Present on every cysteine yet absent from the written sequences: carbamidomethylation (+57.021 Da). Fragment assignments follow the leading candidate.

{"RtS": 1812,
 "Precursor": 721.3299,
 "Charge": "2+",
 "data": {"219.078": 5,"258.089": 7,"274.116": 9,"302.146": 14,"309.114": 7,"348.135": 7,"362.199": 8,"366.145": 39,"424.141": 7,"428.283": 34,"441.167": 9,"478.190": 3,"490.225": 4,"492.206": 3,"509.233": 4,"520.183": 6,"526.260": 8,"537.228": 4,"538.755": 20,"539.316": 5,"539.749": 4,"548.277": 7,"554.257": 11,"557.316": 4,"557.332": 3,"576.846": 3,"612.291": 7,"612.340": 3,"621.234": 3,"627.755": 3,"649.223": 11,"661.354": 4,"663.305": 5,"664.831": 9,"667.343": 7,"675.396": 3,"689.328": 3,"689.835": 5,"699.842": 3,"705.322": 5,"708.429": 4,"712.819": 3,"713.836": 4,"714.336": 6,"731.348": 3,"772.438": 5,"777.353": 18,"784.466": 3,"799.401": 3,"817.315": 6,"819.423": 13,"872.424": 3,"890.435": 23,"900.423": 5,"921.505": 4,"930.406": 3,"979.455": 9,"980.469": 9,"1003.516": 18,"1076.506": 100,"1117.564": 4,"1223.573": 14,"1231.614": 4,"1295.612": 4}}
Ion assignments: b2 at 219.078, int. PC at 258.089, b3-CH4SO at 302.146, b3-H2O at 348.135, b3 at 366.145, y4 at 428.283, y8++ at 490.225, int. PCFD at 520.183, y9++ at 538.755, y5-H2O at 539.316, y5 at 557.332, y10++ at 612.291, int. PCFDE at 649.223, p-CH4SO++ at 689.328, p-NH3++ at 712.819, y7 at 819.423, y8 at 979.455, y9 at 1076.506, y10 at 1223.573
Best hit: M[Oxidation]AFPCFDEPALK
Est. probability: 0.99
Alternative assignments: none in contention
Modifications: oxidation on M1
Theoretical neutral mass: 1440.6418 Da
Precursor error: +2.4 ppm
Share of listed intensity explained: 53%
Measured neutral mass: 1440.645 Da
Order not fixed by the main ion series: M1-A2, F6-D7, P9-K12

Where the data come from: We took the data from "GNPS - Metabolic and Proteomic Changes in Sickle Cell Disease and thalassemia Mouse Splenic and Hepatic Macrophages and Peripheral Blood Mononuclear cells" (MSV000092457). Species sampled: Mus musculus. Conditions of this sample: material: spleen macrophages; health: beta-thalassemia; genotype: Hbbth3/+ (heterozygous beta1/beta2 globin deletion). Proteins were digested with trypsin. The mass spectrometer was timsTOF Pro 2.